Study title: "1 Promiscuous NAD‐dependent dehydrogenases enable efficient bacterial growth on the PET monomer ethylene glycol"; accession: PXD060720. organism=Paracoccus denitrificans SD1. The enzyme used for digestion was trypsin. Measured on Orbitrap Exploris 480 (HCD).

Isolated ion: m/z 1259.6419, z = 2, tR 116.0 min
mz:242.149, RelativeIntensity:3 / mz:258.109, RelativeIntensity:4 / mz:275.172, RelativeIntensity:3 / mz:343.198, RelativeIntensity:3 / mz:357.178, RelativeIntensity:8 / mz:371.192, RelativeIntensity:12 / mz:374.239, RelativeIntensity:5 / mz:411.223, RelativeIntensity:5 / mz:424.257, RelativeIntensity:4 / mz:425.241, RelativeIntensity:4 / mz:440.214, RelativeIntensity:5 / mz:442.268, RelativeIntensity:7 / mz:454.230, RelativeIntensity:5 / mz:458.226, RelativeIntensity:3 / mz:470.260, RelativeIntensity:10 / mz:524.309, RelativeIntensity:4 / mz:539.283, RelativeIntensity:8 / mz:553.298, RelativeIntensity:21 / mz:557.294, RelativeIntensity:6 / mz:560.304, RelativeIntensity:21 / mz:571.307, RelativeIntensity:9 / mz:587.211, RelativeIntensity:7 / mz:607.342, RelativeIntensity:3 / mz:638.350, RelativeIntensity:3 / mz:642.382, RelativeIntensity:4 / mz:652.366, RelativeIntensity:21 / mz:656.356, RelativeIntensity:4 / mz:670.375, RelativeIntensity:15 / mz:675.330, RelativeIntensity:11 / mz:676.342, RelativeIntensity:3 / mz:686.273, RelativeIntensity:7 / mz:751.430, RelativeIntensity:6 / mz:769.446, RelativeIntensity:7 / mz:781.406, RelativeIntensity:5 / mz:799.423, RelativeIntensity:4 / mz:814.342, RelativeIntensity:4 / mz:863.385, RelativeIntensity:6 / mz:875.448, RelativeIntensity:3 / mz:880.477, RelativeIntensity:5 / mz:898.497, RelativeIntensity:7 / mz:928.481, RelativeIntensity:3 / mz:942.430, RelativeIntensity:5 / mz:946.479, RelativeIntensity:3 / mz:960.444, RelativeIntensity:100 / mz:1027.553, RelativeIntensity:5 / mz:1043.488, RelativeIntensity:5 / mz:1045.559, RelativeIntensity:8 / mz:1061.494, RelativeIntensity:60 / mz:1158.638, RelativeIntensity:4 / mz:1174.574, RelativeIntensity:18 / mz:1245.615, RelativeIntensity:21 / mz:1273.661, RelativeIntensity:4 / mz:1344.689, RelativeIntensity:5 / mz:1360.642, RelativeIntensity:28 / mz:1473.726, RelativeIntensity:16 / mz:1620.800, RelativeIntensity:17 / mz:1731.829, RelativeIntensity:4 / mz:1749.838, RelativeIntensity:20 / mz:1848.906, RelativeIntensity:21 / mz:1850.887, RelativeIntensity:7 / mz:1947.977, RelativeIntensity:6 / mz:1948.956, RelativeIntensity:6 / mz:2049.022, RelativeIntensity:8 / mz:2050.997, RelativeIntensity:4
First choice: LGAEVTVVEFLDAITPGMDGEVQK
Confidence: almost certain
Modifications: none
Molecular formula: C111H180N26O38S
Theoretical neutral mass: 2517.2673 Da
Explained intensity: 84%
Cleavages seen: 18 of 23
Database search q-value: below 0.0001
From protein: Dihydrolipoyl dehydrogenase (Pden_0551, A1AZG9)
Protein positions: 193-216
Taxon: Paracoccus denitrificans
Observed mass: 2517.269 Da
Peak labels: y2 275.172, y3 374.239, y5 560.304, y6 675.330, y8 863.385, y9 960.444, y10 1061.494, y11 1174.574, y12 1245.615, y13 1360.642, y14 1473.726, y15 1620.800, y16 1749.838, y17 1848.906, y18 1947.977, y19 2049.022, b3 242.149, b4 371.192, b5 470.260, b6 571.307, b7 670.375, b8 769.446, b9 898.497, b10 1045.559, b11 1158.638, b12 1273.661, b13 1344.689, y9-H2O 942.430, y10-H2O 1043.488, y16-H2O 1731.829, b6-H2O 553.298, b7-H2O 652.366, b8-H2O 751.430, b9-H2O 880.477, b10-H2O 1027.553, a4 343.198, a5 442.268, a7 642.382, internal GAE 258.109, internal EVQ 357.178, internal PGMDGE 587.211